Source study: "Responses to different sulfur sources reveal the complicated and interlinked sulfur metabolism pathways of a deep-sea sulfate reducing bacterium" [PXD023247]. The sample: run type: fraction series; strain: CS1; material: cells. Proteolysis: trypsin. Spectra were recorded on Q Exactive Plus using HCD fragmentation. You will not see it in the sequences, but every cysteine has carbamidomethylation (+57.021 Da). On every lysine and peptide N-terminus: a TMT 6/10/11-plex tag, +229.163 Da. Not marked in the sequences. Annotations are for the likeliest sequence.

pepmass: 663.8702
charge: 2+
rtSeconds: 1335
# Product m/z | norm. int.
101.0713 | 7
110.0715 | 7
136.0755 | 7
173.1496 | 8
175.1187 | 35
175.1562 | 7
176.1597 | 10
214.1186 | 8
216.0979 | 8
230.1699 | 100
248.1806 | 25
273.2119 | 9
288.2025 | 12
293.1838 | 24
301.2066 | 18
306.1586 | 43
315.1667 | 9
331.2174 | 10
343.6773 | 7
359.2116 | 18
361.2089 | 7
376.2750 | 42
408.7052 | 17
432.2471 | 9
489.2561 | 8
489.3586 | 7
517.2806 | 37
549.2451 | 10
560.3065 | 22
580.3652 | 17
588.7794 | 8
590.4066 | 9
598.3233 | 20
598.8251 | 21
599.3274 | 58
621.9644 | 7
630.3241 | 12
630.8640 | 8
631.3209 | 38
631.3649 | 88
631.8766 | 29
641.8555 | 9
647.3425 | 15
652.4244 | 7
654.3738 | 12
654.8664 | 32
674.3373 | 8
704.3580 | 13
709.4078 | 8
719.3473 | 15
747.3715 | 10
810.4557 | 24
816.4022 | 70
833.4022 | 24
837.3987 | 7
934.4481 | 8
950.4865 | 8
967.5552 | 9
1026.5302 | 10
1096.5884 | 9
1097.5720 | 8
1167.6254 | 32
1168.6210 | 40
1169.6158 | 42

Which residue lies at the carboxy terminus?
Lysine, i.e. K.

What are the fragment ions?
376.2750 is y1, 580.3652 is y3, 709.4078 is y4, 810.4557 is y5, 1026.5302 is y7, 301.2066 is b1, 517.2806 is b3, 747.3715 is b5, 273.2119 is a1, 654.8664 is p-H2O²⁺, 230.1699 is whole tag

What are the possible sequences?
ATDTEGFK
Match confidence: 0.99
Another precursor seems to contribute: MAQSGETNQPGIQDMR, 3+, precursor 664.66. Ions: 175.1187 is y1, 306.1586 is y2, 432.2471 is b2, 549.2451 is y4, 560.3065 is b3, 647.3425 is b4, 704.3580 is b5, 719.3473 is y6, 816.4022 is y7, 833.4022 is b6, 934.4481 is b7